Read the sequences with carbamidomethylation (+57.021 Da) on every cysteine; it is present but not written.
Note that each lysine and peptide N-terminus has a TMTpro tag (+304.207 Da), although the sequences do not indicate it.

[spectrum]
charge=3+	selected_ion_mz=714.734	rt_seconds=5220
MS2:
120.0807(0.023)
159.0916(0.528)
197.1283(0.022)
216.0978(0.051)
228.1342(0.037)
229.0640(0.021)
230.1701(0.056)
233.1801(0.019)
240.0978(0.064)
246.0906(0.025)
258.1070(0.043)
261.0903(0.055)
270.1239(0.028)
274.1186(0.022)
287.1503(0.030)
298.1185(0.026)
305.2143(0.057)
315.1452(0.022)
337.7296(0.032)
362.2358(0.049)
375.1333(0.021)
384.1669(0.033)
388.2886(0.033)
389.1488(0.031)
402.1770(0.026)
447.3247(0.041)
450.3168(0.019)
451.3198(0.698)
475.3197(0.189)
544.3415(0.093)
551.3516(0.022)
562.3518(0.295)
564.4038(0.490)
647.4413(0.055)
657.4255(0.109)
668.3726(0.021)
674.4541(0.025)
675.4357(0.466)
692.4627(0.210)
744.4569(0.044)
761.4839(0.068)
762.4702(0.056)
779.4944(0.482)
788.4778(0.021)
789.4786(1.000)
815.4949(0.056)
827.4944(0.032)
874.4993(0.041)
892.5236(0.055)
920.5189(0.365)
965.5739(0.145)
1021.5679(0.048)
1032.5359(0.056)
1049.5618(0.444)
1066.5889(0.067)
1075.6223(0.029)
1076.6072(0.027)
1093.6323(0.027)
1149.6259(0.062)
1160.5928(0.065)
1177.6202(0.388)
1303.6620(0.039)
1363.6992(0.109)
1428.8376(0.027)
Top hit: GISLNMEQWSQLK
Probability correct: 0.99
PTMs: only the fixed ones
Theoretical neutral mass: 2141.1800 Da
Intensity explained: 92%
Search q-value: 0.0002
Order taken from the database: none
Fragment ions:
159.0916	immonium W
216.0978	int(SQ)
228.1342	int(LN)
240.0978	int(EQ-H2O)
246.0906	int(NM)
258.1070	int(EQ)
261.0903	int(ME)
274.1186	int(WS)
287.1503	int(QW-CO)
305.2143	whole tag
315.1452	int(QW)
362.2358	b1
375.1333	int(NME)
384.1669	int(QWS-H2O)
389.1488	int(MEQ)
402.1770	int(QWS)
447.3247	a2
451.3198	y1
475.3197	b2
544.3415	b3-H2O
562.3518	b3
564.4038	y2
647.4413	a4
657.4255	b4-H2O
674.4541	y3-H2O
675.4357	b4
692.4627	y3
761.4839	y4-H2O
762.4702	y4-NH3
779.4944	y4
789.4786	b5
892.5236	a6
920.5189	b6
965.5739	y5
1021.5679	a7
1032.5359	b7-NH3
1049.5618	b7
1075.6223	y6-H2O
1076.6072	y6-NH3
1093.6323	y6
1149.6259	a8
1160.5928	b8-NH3
1177.6202	b8
1363.6992	b9

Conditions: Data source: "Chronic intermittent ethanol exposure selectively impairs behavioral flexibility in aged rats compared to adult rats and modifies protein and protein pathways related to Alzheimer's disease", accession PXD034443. This sample is of Rattus norvegicus origin. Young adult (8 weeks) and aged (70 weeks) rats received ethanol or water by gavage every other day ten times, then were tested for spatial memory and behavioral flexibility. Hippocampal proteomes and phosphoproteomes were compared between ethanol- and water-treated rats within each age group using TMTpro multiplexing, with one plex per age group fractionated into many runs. Digestion: trypsin. What were the spectra measured on? Q Exactive HF.